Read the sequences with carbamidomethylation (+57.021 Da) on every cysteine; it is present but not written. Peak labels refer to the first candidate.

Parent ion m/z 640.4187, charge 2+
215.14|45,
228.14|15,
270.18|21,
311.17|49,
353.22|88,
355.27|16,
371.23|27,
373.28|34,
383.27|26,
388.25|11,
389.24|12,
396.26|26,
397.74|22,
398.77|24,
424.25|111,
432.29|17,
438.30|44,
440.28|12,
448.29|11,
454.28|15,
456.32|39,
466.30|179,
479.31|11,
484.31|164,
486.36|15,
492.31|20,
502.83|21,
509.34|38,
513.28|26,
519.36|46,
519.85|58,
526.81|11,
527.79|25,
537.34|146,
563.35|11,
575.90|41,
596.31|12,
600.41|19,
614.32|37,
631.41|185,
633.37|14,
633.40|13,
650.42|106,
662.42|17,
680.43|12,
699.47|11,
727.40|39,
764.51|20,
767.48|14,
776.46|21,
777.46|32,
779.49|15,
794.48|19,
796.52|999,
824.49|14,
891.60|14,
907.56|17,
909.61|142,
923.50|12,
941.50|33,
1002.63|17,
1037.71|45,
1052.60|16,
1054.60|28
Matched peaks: a2 at 215.14, internal NI at 228.14, internal PVN at 311.17, b3-18 at 353.22, y3-18 at 355.27, b3 at 371.23, y3 at 373.28, b7^2+ at 397.74, y7^2+ at 398.77, internal IPVN at 424.25, internal KIPV at 438.30, internal VNIL at 440.28, b8^2+ at 454.28, a4 at 456.32, b4-18 at 466.30, b4 at 484.31, y4 at 486.36, y9^2+ at 519.36, y9^2+ isotope at 519.85, internal PVNIL at 537.34, b5-18 at 563.35, y10^2+ at 575.90, y5 at 600.41, p-18^2+ at 631.41, internal PVNILL at 650.42, b6-18 at 662.42, b6 at 680.43, y6 at 699.47, b7-18 at 776.46, y7-17 at 779.49, b7 at 794.48, y7 at 796.52, b8 at 907.56, y8 at 909.61, b9-18 at 1002.63, y9 at 1037.71
Putative peptide: EIKIPVNILLK - confident, 99%
Modifications: none
Molecular formula: C61H110N14O15
Theoretical neutral mass: 1278.8275 Da
Share of listed intensity explained: 83%
Bond coverage: 8 of 10
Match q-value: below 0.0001
Measured neutral mass: 1278.823 Da

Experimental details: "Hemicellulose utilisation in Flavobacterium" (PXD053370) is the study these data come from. The biological material was derived from Flavobacterium sp. F52. Sample conditions: strain: DSM2064 (UW101); material: whole cells; medium: minimal A medium with xyloglucan. The digest was prepared with trypsin. These spectra were measured on Orbitrap Fusion.